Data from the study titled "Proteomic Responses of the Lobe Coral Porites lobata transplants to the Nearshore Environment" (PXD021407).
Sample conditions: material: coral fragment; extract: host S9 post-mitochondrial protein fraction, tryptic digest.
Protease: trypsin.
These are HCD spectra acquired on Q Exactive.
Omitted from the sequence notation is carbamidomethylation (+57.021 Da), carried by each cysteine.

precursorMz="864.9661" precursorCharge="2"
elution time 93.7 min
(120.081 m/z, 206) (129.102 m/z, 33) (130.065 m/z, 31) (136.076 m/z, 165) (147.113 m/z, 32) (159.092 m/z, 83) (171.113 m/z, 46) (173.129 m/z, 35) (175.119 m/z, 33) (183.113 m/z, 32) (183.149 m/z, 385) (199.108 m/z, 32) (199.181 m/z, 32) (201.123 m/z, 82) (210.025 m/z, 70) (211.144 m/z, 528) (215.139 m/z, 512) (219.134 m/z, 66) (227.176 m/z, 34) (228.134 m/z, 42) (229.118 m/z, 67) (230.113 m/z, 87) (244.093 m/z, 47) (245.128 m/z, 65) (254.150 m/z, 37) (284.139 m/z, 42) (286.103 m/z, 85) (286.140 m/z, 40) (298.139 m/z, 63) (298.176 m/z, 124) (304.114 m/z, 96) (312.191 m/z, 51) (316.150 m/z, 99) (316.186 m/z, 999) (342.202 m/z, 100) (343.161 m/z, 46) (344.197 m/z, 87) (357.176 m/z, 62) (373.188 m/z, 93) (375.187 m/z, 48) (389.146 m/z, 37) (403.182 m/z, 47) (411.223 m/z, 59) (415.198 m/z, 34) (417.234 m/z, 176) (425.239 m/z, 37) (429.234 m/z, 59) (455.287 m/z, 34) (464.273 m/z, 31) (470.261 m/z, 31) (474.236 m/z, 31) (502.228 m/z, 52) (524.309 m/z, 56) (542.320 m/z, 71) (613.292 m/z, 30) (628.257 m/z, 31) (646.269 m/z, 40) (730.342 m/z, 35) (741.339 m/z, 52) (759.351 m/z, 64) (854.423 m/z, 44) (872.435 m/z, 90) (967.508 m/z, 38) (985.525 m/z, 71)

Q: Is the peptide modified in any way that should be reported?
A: Negative.

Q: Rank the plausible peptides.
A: SSEVQDLLLLDVTPLS (confident, 99%)

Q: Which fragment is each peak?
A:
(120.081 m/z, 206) [none] (129.102 m/z, 33) [none] (130.065 m/z, 31) [none] (136.076 m/z, 165) [none] (147.113 m/z, 32) [none] (159.092 m/z, 83) [none] (171.113 m/z, 46) [none] (173.129 m/z, 35) [none] (175.119 m/z, 33) [none] (183.113 m/z, 32) [none] (183.149 m/z, 385) [none] (199.108 m/z, 32) [none] (199.181 m/z, 32) [none] (201.123 m/z, 82) [y2-H2O] (210.025 m/z, 70) [none] (211.144 m/z, 528) [none] (215.139 m/z, 512) [none] (219.134 m/z, 66) [y2] (227.176 m/z, 34) [none] (228.134 m/z, 42) [none] (229.118 m/z, 67) [none] (230.113 m/z, 87) [none] (244.093 m/z, 47) [none] (245.128 m/z, 65) [none] (254.150 m/z, 37) [none] (284.139 m/z, 42) [none] (286.103 m/z, 85) [b3-H2O] (286.140 m/z, 40) [none] (298.139 m/z, 63) [SEV-H2O internal] (298.176 m/z, 124) [y3-H2O] (304.114 m/z, 96) [b3] (312.191 m/z, 51) [TPL internal] (316.150 m/z, 99) [SEV internal] (316.186 m/z, 999) [y3] (342.202 m/z, 100) [DLL internal] (343.161 m/z, 46) [VQD internal] (344.197 m/z, 87) [none] (357.176 m/z, 62) [EVQ internal] (373.188 m/z, 93) [none] (375.187 m/z, 48) [a4] (389.146 m/z, 37) [none] (403.182 m/z, 47) [b4] (411.223 m/z, 59) [none] (415.198 m/z, 34) [none] (417.234 m/z, 176) [y4] (425.239 m/z, 37) [none] (429.234 m/z, 59) [LDVT internal] (455.287 m/z, 34) [DLLL internal] (464.273 m/z, 31) [none] (470.261 m/z, 31) [QDLL internal] (474.236 m/z, 31) [none] (502.228 m/z, 52) [none] (524.309 m/z, 56) [none] (542.320 m/z, 71) [none] (613.292 m/z, 30) [none] (628.257 m/z, 31) [b6-H2O] (646.269 m/z, 40) [b6] (730.342 m/z, 35) [none] (741.339 m/z, 52) [b7-H2O] (759.351 m/z, 64) [b7] (854.423 m/z, 44) [b8-H2O] (872.435 m/z, 90) [b8] (967.508 m/z, 38) [b9-H2O] (985.525 m/z, 71) [b9]

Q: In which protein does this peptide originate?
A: Heat shock protein 70 (PLOB_00027169, A0ABN8NR40), residues 385 to 400.